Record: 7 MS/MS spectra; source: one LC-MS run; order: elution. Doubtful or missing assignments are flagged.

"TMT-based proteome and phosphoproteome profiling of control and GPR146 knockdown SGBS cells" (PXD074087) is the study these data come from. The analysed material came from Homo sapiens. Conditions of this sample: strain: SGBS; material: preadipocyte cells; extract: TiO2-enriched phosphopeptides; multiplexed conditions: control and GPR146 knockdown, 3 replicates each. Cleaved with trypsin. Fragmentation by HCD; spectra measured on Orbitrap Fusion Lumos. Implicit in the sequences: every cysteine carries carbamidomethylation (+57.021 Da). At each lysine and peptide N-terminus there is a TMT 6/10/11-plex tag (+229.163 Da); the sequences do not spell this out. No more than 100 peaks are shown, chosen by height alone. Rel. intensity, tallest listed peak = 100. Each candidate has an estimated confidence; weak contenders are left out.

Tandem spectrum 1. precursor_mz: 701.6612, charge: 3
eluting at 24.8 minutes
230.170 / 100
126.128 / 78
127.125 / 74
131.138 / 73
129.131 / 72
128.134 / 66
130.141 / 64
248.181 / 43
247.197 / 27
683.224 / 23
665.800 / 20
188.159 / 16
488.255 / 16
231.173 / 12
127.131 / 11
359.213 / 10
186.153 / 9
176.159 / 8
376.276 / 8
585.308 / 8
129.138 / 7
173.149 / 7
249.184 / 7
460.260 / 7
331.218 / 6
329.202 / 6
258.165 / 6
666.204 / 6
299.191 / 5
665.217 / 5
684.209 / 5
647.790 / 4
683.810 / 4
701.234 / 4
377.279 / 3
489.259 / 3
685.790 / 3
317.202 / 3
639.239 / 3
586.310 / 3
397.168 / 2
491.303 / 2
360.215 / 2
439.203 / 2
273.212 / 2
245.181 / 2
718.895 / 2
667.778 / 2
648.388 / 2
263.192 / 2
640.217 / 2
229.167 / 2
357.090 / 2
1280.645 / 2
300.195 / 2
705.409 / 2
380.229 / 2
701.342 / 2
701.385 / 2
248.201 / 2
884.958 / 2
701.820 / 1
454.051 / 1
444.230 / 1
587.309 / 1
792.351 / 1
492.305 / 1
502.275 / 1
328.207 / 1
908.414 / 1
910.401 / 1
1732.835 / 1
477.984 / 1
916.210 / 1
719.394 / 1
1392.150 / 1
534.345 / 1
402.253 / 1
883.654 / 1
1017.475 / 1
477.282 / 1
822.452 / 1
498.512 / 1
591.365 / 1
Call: EEPPPARS[Phospho]GS[Phospho]GGGSAK with an M+1 precursor
Estimated confidence: 85%
Backbone bonds with an ion: 8 of 15; Observed mass: 2101.962 Da (M+1 peak); Order not fixed by the main ion series: P4-S10, S14-A15
Fragment annotation:
- 230.170: whole tag
- 126.128: reporter
- 127.125: reporter
- 131.138: reporter
- 129.131: reporter
- 128.134: reporter
- 130.141: reporter
- 488.255: b2
- 231.173: whole tag iso1
- 127.131: reporter
- 359.213: b1
- 376.276: y1
- 585.308: b3
- 129.138: reporter
- 460.260: a2
- 331.218: a1
- 377.279: y1 iso1
- 489.259: b2 iso1
- 586.310: b3 iso1
- 360.215: b1 iso1
- 648.388: y5
- 705.409: y6
- 587.309: b3 iso2
- 534.345: y3
- 591.365: y4

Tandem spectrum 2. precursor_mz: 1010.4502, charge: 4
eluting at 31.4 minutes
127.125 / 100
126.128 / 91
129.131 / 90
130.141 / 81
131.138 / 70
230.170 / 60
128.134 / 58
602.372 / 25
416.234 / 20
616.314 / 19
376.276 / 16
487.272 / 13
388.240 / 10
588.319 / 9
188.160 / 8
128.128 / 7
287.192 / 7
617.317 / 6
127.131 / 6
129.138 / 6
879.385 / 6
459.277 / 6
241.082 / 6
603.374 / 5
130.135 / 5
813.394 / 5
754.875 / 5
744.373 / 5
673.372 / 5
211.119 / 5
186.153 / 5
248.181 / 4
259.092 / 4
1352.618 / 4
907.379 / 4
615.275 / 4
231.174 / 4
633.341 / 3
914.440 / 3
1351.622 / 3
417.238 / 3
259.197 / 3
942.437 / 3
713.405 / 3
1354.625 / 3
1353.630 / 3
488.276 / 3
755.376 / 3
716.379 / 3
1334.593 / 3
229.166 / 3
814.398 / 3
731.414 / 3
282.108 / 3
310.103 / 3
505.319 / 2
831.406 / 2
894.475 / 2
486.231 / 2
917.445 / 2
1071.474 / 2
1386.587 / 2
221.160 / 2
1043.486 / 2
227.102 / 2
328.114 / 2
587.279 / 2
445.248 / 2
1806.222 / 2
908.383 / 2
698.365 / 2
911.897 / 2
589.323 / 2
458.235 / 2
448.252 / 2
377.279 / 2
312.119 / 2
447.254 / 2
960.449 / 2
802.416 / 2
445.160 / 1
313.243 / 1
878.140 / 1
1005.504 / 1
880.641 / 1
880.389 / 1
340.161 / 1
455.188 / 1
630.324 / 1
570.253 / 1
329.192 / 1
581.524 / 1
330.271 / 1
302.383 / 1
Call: GEAEQS[Phospho]EEEADEEDKAEDAREEEYEPEK with an M+1 precursor
Estimated confidence: 98%
Backbone bonds with an ion: 11 of 27; Observed mass: 4037.772 Da (M+1 peak); Order not fixed by the main ion series: S6-D18, A19-E23
Fragment annotation:
- 127.125: reporter
- 126.128: reporter
- 129.131: reporter
- 130.141: reporter
- 131.138: reporter
- 230.170: whole tag
- 128.134: reporter
- 602.372: y3
- 416.234: b2
- 616.314: b4
- 376.276: y1
- 487.272: b3
- 388.240: a2
- 588.319: a4
- 128.128: reporter
- 287.192: b1
- 617.317: b4 iso1
- 127.131: reporter
- 129.138: reporter
- 459.277: a3
- 241.082: internal-EE-H2O
- 603.374: y3 iso1
- 130.135: reporter
- 813.394: b6-H3PO4
- 754.875: y10 2+
- 744.373: b5
- 673.372: internal-EDKA
- 259.092: internal-EE
- 231.174: whole tag iso1
- 417.238: b2 iso1
- 259.197: a1
- 942.437: b7-H3PO4
- 713.405: y4-H2O
- 488.276: b3 iso1
- 755.376: y10 2+ iso1
- 716.379: a5
- 814.398: b6-H3PO4 iso1
- 731.414: y4
- 505.319: y2
- 894.475: y5
- 486.231: internal-AREE
- 1071.474: b8-H3PO4
- 1386.587: b11-H3PO4
- 227.102: internal-EP
- 589.323: a4 iso1
- 377.279: y1 iso1
- 445.160: internal-EEAD
- 1005.504: y6-H2O

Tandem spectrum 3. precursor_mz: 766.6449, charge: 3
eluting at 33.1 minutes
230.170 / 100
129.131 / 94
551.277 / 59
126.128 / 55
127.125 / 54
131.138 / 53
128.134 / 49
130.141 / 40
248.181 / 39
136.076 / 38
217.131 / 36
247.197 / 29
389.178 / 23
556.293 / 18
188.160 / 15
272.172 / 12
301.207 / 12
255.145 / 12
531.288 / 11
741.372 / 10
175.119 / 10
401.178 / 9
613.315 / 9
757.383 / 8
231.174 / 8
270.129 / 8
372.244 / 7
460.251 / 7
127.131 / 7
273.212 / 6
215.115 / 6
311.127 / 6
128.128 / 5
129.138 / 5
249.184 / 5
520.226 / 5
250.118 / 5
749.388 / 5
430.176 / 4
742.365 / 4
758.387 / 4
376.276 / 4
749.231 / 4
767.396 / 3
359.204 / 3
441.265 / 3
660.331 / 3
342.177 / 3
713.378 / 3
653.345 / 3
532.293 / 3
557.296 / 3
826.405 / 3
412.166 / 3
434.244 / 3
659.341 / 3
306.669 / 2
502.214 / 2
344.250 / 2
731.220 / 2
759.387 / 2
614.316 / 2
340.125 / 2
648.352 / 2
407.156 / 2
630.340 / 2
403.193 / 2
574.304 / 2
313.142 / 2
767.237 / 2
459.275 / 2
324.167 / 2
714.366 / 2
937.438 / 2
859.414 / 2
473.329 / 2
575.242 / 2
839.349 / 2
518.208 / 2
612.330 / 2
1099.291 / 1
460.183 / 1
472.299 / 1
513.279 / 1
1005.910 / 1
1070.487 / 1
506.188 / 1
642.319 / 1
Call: AAS[Phospho]DGQYENQS[Phospho]PEATSPR with an M+1 precursor
Estimated confidence: 65%
Next best: AAS[Phospho]DGQY[Phospho]EN[Deamidated]QSPEATSPR (confidence 20%); AAS[Phospho]DGQY[Phospho]ENQ[Deamidated]SPEATSPR (confidence 5%); AASDGQY[Phospho]ENQS[Phospho]PEATSPR with an M+1 precursor (confidence 5%)
Observed mass: 2296.913 Da (M+1 peak)
Fragment annotation for the leading candidate:
- 230.170: whole tag
- 129.131: reporter
- 126.128: reporter
- 127.125: reporter
- 131.138: reporter
- 128.134: reporter
- 130.141: reporter
- 136.076: imm. Y
- 556.293: b4-H3PO4
- 272.172: y2
- 301.207: b1
- 255.145: y2-NH3
- 531.288: y5
- 741.372: b6-H3PO4
- 175.119: y1
- 613.315: b5-H3PO4
- 757.383: y7
- 231.174: whole tag iso1
- 372.244: b2
- 460.251: y4
- 127.131: reporter
- 273.212: a1
- 128.128: reporter
- 129.138: reporter
- 758.387: y7 iso1
- 359.204: y3
- 441.265: b3-H3PO4
- 660.331: y6
- 342.177: y3-NH3
- 532.293: y5 iso1
- 557.296: b4-H3PO4 iso1
- 826.405: y8-H3PO4
- 344.250: a2
- 759.387: y7 iso2
- 614.316: b5-H3PO4 iso1
- 407.156: internal-YEN
- 839.349: b6
- 518.208: y9-NH3 2+
- 513.279: y5-H2O
- 642.319: y6-H2O

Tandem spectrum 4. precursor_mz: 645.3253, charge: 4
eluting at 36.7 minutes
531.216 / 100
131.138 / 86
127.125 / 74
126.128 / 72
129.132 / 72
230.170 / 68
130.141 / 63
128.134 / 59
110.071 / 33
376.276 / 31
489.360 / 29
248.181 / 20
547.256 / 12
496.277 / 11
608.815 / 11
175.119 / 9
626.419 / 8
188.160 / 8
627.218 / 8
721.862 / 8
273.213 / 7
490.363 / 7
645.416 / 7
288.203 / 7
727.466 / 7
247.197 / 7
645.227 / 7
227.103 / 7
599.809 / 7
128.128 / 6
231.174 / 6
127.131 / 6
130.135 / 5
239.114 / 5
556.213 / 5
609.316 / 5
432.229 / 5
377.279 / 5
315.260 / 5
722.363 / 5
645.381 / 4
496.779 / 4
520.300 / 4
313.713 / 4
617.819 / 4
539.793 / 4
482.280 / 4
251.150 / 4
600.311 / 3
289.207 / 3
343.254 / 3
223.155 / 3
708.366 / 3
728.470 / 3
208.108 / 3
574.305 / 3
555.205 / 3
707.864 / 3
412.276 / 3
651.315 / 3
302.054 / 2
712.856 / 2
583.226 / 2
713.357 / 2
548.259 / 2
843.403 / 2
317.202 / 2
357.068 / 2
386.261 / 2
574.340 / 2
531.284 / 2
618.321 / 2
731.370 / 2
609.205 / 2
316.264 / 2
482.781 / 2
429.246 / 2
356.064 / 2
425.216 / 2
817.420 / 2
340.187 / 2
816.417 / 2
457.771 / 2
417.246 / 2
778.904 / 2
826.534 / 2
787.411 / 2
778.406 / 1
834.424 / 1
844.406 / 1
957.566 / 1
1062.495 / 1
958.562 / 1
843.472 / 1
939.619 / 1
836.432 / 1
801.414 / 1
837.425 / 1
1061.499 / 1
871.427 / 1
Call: SDDSKSS[Phospho]S[Phospho]PELVTHLK with an M+1 precursor
Estimated confidence: 85%
Next best: SDDSKS[Phospho]SS[Phospho]PELVTHLK with an M+1 precursor (confidence 10%)
The doubt is over which residue is modified.
Backbone bonds with an ion: 11 of 15; Observed mass: 2577.272 Da (M+1 peak); Order not fixed by the main ion series: S4-K5, S7-E10
Fragment annotation for the leading candidate:
- 131.138: reporter
- 127.125: reporter
- 126.128: reporter
- 129.132: reporter
- 230.170: whole tag
- 130.141: reporter
- 128.134: reporter
- 110.071: imm. H
- 376.276: y1
- 489.360: y2
- 547.256: b3
- 496.277: b5 2+
- 626.419: y3
- 490.363: y2 iso1
- 727.466: y4
- 128.128: reporter
- 231.174: whole tag iso1
- 127.131: reporter
- 130.135: reporter
- 432.229: b2
- 377.279: y1 iso1
- 496.779: b5 2+ iso1
- 313.713: y3 2+
- 539.793: b6 2+
- 728.470: y4 iso1
- 574.305: b7-H3PO4 2+
- 548.259: b3 iso1
- 317.202: b1
- 531.284: b6-NH3 2+
- 340.187: internal-PEL
- 826.534: y5
- 939.619: y6

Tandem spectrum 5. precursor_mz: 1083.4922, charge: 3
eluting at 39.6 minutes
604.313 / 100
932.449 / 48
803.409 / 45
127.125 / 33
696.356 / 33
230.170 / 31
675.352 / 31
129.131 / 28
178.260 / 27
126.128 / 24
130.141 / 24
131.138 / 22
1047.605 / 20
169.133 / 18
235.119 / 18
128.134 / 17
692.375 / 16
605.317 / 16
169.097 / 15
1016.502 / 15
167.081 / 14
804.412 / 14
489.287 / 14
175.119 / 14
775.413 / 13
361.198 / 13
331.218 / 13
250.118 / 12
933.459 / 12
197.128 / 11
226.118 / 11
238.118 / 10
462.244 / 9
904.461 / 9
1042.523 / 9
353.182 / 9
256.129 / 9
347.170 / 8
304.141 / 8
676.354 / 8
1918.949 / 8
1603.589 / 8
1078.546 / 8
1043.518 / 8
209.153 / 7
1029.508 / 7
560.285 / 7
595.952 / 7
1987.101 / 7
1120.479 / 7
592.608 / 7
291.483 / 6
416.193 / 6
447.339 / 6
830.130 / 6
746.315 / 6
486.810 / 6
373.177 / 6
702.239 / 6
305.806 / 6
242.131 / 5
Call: TSADAQEPAS[Phospho]PVVSPQQS[Phospho]PPTSPHTWR with an M+1 precursor
Estimated confidence: 40%
Next best: TSADAQEPAS[Phospho]PVVS[Phospho]PQQSPPTSPHTWR with an M+1 precursor (confidence 25%); TSADAQEPASPVVS[Phospho]PQQS[Phospho]PPTSPHTWR with an M+1 precursor (confidence 20%)
The doubt is over which residue is modified.
Observed mass: 3247.455 Da (M+1 peak)
Fragment annotation for the leading candidate:
- 604.313: b4
- 932.449: b7
- 803.409: b6
- 127.125: reporter
- 696.356: y5
- 230.170: whole tag
- 675.352: b5
- 129.131: reporter
- 126.128: reporter
- 130.141: reporter
- 131.138: reporter
- 169.133: internal-PV-CO
- 235.119: internal-PH
- 128.134: reporter
- 605.317: b4 iso1
- 169.097: internal-PA
- 804.412: b6 iso1
- 489.287: b3
- 175.119: y1
- 775.413: a6
- 361.198: y2
- 331.218: b1
- 933.459: b7 iso1
- 197.128: internal-PV
- 226.118: internal-PQ
- 462.244: y3
- 904.461: a7
- 676.354: b5 iso1
- 1078.546: y9
- 1029.508: b8

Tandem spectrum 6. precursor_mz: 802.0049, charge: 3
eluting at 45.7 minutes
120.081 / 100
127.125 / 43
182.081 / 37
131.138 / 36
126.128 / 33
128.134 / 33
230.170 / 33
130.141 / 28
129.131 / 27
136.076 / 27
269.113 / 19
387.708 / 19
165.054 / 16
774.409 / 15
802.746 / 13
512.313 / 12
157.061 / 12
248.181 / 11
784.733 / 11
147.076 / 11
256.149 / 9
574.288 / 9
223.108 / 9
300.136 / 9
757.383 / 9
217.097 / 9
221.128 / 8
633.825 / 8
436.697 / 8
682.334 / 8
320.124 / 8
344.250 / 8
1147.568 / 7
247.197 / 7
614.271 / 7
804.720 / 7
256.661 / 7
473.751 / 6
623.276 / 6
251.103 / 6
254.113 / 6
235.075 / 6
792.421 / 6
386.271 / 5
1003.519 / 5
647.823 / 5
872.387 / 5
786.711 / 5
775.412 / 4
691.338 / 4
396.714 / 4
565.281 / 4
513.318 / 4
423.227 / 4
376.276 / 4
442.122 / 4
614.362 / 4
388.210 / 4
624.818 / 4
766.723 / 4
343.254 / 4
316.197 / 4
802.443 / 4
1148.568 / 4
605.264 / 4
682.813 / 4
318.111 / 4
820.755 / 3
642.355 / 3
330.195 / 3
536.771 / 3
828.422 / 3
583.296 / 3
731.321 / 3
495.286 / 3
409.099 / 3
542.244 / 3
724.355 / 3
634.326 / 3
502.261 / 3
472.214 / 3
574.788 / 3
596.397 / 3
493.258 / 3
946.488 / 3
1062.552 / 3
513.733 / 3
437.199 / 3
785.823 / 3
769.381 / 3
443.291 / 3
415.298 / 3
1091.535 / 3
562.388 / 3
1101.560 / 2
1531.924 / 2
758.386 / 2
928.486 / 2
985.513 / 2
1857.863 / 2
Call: RGS[Phospho]FDATGSGFSM[Oxidation]TFSSSSY
Estimated confidence: 99%
Backbone bonds with an ion: 7 of 19; Observed mass: 2402.993 Da; Order not fixed by the main ion series: S3-D5, T7-G10, F11-S18
Fragment annotation:
- 120.081: imm. F
- 127.125: reporter
- 182.081: y1
- 131.138: reporter
- 126.128: reporter
- 128.134: reporter
- 230.170: whole tag
- 130.141: reporter
- 129.131: reporter
- 136.076: imm. Y
- 269.113: y2
- 387.708: b5-H3PO4 2+
- 774.409: b5-H3PO4
- 512.313: b3-H3PO4
- 574.288: b10-H3PO4 2+
- 436.697: b5 2+
- 1147.568: b10-H3PO4
- 614.271: b10-H2O 2+
- 256.661: b3-H3PO4 2+
- 473.751: b7-H3PO4 2+
- 623.276: b10 2+
- 251.103: y2-H2O
- 235.075: internal-SM[Oxidation]
- 386.271: b1
- 1003.519: b8-H3PO4
- 647.823: b11-H3PO4 2+
- 872.387: b5
- 775.412: b5-H3PO4 iso1
- 691.338: b12-H3PO4 2+
- 513.318: b3-H3PO4 iso1
- 423.227: b6-H3PO4 2+
- 388.210: b5-H3PO4 2+ iso1
- 1148.568: b10-H3PO4 iso1
- 330.195: b4-H3PO4 2+
- 731.321: b12-H2O 2+
- 542.244: b8-H2O 2+
- 502.261: b8-H3PO4 2+
- 472.214: b6 2+
- 574.788: b10-H3PO4 2+ iso1
- 946.488: b7-H3PO4
- 513.733: b7-H2O 2+
- 437.199: b5 2+ iso1
- 443.291: b2
- 415.298: a2

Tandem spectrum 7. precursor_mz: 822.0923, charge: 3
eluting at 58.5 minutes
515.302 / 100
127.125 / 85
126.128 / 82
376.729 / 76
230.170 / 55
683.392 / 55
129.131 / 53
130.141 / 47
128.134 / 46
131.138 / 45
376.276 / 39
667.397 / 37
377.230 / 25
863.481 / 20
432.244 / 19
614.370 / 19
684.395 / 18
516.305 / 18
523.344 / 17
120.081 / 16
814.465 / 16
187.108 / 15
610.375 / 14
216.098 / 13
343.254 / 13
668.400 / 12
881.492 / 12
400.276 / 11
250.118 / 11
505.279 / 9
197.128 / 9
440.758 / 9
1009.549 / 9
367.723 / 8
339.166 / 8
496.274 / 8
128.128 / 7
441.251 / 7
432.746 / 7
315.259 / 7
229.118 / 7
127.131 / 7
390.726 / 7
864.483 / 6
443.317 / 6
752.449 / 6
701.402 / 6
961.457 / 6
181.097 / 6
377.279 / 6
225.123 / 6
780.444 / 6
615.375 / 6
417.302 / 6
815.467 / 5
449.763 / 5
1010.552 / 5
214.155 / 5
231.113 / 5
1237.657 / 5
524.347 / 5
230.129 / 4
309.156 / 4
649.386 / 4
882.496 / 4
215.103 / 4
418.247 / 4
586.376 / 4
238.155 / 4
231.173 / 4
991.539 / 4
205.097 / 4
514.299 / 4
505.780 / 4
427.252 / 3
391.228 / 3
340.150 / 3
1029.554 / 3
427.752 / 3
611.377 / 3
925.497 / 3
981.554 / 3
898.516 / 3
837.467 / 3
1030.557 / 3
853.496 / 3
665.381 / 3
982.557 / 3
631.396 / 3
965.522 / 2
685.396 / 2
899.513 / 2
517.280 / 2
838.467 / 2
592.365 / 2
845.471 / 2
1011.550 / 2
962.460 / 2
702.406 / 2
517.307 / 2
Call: LGDVS[Phospho]PTQIDVSQFGSFK with an M+1 precursor
Estimated confidence: 98%
Backbone bonds with an ion: 10 of 17; Observed mass: 2463.255 Da (M+1 peak); Order not fixed by the main ion series: S5-V11, S12-Q13
Fragment annotation:
- 515.302: b3
- 127.125: reporter
- 126.128: reporter
- 230.170: whole tag
- 683.392: b5-H3PO4
- 129.131: reporter
- 130.141: reporter
- 128.134: reporter
- 131.138: reporter
- 376.276: y1
- 667.397: y4
- 614.370: b4
- 684.395: b5-H3PO4 iso1
- 516.305: b3 iso1
- 523.344: y2
- 120.081: imm. F
- 814.465: y5
- 187.108: internal-VS
- 610.375: y3
- 216.098: internal-SQ
- 343.254: b1
- 668.400: y4 iso1
- 881.492: b7-H3PO4
- 400.276: b2
- 1009.549: b8-H3PO4
- 128.128: reporter
- 315.259: a1
- 229.118: internal-ID
- 127.131: reporter
- 961.457: b7-H2O
- 377.279: y1 iso1
- 780.444: b6-H3PO4
- 615.375: b4 iso1
- 815.467: y5 iso1
- 1010.552: b8-H3PO4 iso1
- 1237.657: b10-H3PO4
- 524.347: y2 iso1
- 649.386: y4-H2O
- 882.496: b7-H3PO4 iso1
- 215.103: internal-DV
- 586.376: a4
- 231.173: whole tag iso1
- 205.097: internal-FG
- 1029.554: y7
- 611.377: y3 iso1
- 925.497: y6-NH3
- 1030.557: y7 iso1
- 685.396: b5-H3PO4 iso2
- 592.365: y3-H2O
- 1011.550: b8-H3PO4 iso2
- 962.460: b7-H2O iso1
- 517.307: b3 iso2